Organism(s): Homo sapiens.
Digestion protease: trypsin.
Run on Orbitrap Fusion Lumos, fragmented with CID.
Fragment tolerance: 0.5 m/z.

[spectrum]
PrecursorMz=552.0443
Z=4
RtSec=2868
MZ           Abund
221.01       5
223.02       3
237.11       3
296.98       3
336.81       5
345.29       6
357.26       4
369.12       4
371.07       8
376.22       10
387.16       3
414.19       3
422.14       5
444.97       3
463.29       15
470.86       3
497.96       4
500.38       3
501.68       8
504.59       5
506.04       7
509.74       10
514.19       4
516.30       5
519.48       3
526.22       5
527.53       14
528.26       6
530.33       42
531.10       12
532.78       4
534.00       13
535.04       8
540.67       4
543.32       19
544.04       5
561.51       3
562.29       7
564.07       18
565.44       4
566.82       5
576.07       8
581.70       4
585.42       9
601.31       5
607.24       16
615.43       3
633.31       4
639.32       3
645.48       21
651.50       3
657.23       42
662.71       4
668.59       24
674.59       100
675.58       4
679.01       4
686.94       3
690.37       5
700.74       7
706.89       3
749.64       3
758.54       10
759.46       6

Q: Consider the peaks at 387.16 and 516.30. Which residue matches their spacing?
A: The residue mass of glutamate (E) is 129.04, which matches the gap of 129.14.

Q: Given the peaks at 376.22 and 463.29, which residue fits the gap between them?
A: The two peaks differ by 87.07; this matches serine (S), residue mass 87.03.

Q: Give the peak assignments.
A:
y1 376.22
y2 463.29
y3 562.29
y4 690.37
y7^2+ 527.53
y8^2+ 585.42
y10^3+ 564.07
y11^3+ 607.24
y12^3+ 645.48
y13^3+ 674.59
b4 387.16
b5 516.30
b11^2+ 758.54
b7-H2O^2+ or y9^3+ 509.74

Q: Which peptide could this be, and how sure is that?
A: SPSDEYK[TMT6plex]DNLHQVSK[TMT6plex] 0.99

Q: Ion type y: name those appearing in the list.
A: y1, y2, y3, y4, y7, y8, y10, y11, y12 and y13.